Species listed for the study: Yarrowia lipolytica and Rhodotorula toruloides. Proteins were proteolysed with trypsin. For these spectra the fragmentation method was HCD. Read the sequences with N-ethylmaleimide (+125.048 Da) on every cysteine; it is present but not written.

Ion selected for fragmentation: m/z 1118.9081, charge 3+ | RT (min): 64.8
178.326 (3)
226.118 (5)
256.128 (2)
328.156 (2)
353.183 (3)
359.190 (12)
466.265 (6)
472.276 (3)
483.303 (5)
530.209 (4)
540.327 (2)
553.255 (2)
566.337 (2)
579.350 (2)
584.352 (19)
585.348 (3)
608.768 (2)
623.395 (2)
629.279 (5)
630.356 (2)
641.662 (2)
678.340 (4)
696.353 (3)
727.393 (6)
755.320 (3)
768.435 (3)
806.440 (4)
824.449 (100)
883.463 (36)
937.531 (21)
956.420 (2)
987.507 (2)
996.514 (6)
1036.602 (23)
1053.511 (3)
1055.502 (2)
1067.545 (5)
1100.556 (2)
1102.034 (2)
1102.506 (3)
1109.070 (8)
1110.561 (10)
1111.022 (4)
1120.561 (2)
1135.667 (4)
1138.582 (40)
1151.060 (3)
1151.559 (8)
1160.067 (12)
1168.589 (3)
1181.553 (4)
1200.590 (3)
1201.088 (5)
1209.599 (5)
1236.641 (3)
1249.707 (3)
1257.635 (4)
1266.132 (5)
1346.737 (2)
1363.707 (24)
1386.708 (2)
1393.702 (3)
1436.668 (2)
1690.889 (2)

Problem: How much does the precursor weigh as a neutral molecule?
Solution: The value is 3353.702 Da, the product of (m/z − 1.00728) and 3.

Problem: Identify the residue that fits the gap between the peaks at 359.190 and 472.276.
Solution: Here the gap is 113.086, a match for leucine or isoleucine (L/I) with its residue mass of 113.084.

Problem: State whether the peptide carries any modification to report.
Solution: No modification to report.

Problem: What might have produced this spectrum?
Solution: RAALATPSDPSAPQPTESDVNNVVLPPGTLPDK
Posterior probability: 99%

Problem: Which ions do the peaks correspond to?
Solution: 824.45 -> y(8)+, 1138.58 -> b(12)+, 883.46 -> b(9)+, 1363.71 -> b(14)+, 1036.60 -> y(10)+, 937.53 -> y(9)+, 584.35 -> b(6)+, 1160.07 -> b(23)++, 359.19 -> y(3)+, 1151.56 -> b(23)-NH3++, 1109.07 -> y(21)++, 996.51 -> y(19)++, 466.27 -> int. PPGTL, 727.39 -> y(7)+, 226.12 -> int. PQ, 1201.09 -> b(24)-NH3++, 1209.60 -> b(24)++, 1266.13 -> b(25)++, 1067.55 -> b(11)+, 629.28 -> int. PTESDV, 483.30 -> b(5)+, 806.44 -> y(8)-H2O+, 1257.64 -> b(25)-NH3++, 1135.67 -> y(11)+, 530.21 -> int. PTESD, 1236.64 -> y(24)++, 768.44 -> b(8)+, 472.28 -> y(4)+, 1249.71 -> y(12)+, 353.18 -> int. PSAP, 1151.06 -> b(23)-H2O++, 1200.59 -> b(24)-H2O++, 1053.51 -> b(21)++, 1100.56 -> y(21)-NH3++, 1120.56 -> b(12)-H2O+, 987.51 -> y(19)-H2O++, 566.34 -> b(6)-H2O+, 1346.74 -> y(13)-NH3+, 256.13 -> int. PSA

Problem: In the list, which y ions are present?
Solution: y3, y4, y7, y8, y9, y10, y11, y12, y19, y21 and y24.

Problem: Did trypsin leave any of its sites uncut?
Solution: 1, after R1.